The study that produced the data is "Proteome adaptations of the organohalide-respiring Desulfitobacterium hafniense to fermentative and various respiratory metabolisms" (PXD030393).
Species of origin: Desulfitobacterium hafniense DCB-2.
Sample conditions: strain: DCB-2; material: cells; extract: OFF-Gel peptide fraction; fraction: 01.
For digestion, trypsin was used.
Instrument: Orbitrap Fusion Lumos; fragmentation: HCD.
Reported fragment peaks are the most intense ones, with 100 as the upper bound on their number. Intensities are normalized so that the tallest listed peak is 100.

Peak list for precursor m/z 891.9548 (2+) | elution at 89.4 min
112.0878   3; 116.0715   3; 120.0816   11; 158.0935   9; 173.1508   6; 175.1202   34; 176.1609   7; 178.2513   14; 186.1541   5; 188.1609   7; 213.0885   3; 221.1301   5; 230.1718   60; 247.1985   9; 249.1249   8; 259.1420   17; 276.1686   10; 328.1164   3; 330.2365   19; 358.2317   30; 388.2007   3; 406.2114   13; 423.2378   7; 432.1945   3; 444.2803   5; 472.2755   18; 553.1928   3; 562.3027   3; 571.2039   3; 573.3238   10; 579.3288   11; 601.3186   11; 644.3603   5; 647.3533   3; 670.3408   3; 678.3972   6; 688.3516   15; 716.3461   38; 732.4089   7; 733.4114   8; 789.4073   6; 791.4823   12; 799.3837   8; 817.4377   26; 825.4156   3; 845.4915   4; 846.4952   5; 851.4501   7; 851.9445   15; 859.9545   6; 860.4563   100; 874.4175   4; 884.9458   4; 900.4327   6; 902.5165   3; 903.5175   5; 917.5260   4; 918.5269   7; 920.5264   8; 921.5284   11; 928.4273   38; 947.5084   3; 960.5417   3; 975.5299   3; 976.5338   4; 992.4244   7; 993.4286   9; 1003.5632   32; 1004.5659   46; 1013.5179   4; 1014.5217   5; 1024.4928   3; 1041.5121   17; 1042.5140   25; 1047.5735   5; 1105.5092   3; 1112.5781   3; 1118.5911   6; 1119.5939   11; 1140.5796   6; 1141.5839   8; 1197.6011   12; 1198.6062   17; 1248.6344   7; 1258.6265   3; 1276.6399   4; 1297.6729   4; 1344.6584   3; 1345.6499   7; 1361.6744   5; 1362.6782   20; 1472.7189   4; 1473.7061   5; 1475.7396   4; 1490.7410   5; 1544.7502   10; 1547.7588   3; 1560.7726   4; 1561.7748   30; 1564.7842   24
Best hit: (+229.16)-QNEDM(+15.99)ELVGVFTR
Match probability: 0.99
Mods: a TMT 6/10/11-plex tag on the N-terminus and oxidation on M5; Chemical formula: C73[13C]4H124N19[15N]O26S; Theoretical neutral mass: 1781.8821 Da; Error: +7.3 ppm; Explained intensity: 48%; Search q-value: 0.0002; Protein match: Meso-diaminopimelate D-dehydrogenase (Dhaf_0187, B8FZH2); Protein's organism: Desulfitobacterium hafniense; Observed mass: 1781.895 Da; Order taken from the database: G9-V10
Identified fragments:
112.09	R-NH3 immonium
120.08	F immonium
158.09	y1-NH3
175.12	y1
230.17	intact tag
259.14	y2-NH3
276.17	y2
330.24	a1
358.23	b1
406.21	y3-NH3
423.24	y3
444.28	a2
472.28	b2
562.30	y5-NH3
573.32	a3
579.33	y5
601.32	b3
678.40	y6
688.35	a4
716.35	b4
791.48	y7
799.38	b5-CH4SO
859.95	precursor-CH4SO^2+
902.52	y8-H2O
920.53	y8
928.43	b6-CH4SO
992.42	b6
993.43	b6 13C
1003.56	y9-CH4SO
1041.51	b7-CH4SO
1105.51	b7
1118.59	y10-CH4SO
1140.58	b8-CH4SO
1141.58	b8-CH4SO 13C
1197.60	b9-CH4SO
1198.61	b9-CH4SO 13C
1361.67	y12-CH4SO